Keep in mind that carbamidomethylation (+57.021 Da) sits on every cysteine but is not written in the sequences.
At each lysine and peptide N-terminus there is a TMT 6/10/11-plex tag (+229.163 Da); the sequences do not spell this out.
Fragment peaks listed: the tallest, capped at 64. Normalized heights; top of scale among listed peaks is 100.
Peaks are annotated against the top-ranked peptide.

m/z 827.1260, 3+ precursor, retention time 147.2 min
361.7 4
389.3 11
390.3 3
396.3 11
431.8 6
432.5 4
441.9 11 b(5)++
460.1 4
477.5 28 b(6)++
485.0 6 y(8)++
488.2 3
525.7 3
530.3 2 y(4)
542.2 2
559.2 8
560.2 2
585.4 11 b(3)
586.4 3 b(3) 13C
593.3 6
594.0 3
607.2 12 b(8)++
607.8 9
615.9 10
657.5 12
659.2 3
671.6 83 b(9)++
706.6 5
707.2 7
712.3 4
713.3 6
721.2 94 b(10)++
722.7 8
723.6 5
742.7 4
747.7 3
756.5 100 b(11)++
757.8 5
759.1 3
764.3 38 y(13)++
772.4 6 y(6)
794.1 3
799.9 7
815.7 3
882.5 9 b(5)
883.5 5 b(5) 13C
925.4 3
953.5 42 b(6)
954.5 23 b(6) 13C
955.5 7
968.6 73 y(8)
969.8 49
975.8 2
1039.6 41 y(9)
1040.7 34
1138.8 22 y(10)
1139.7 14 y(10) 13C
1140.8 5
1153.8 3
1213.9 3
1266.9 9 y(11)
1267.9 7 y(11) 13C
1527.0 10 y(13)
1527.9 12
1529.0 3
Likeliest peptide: ILEHCAPYQVAPVLEELLR (high, 99%)
Formula: C110[13C]4H184N27[15N]O31S
Calculated monoisotopic mass: 2478.3508 Da
Error: +2.2 ppm
Share of listed intensity explained: 69%
Cleavages seen: 9 of 18
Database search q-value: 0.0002
Protein's organism: Paratrimastix pyriformis
Residues whose order the peaks leave open: I1-E3, H4-C5, P7-Y8, P12-V13, L14-E15, E16-R19

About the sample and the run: The sample was obtained from Paratrimastix pyriformis. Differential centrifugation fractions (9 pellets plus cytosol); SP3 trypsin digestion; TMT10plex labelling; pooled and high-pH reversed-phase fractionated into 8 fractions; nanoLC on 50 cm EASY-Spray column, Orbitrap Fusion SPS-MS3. The sample: material: cells; tmt channels: differential centrifugation subcellular fractions (LOPIT). Peptides were produced with trypsin as the protease. The mass spectrometer used was Orbitrap Fusion, with CID as the fragmentation method. Fragment m/z values are accurate only to about 0.5.